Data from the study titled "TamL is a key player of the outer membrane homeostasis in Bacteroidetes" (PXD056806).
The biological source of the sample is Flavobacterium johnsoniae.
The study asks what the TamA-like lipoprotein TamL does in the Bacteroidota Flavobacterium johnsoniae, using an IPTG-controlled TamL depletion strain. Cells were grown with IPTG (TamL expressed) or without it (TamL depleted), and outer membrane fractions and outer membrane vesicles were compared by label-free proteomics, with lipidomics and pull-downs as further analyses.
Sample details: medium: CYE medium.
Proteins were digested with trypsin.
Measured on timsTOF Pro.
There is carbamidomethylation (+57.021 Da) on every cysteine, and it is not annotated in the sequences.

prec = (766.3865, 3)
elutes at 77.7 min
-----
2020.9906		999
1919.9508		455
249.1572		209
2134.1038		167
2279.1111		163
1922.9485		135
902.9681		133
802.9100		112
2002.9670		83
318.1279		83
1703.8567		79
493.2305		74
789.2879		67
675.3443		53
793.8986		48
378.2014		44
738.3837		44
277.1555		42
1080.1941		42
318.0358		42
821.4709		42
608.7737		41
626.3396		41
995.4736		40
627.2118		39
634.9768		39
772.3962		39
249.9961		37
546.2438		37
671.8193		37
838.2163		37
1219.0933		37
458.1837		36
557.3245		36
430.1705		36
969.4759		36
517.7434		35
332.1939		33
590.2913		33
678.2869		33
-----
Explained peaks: a2 249.16, b2 277.16, int TDT 318.13, b3 378.20, b4 493.23, y5-H2O 557.32, b6-H2O 675.34, y13++ 738.38, y14-H2O++ 793.90, y14++ 802.91, y16++ 902.97, y15 1703.86, y17 1919.95, y18-H2O 2002.97, y18 2020.99, y19 2134.10
Peptide: YLTDTVEEETANDIKEVLSK
Estimated probability: 0.90
Mods: none
Calculated monoisotopic mass: 2296.1322 Da
Precursor mass error: +2.4 ppm
Cleavages seen: 7 of 19
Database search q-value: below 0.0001
From protein: Uncharacterized protein (Fjoh_1486, A5FJV6)
Taxon: Flavobacterium johnsoniae
Neutral mass: 2296.138 Da
Residues the ladder does not order: E8-K20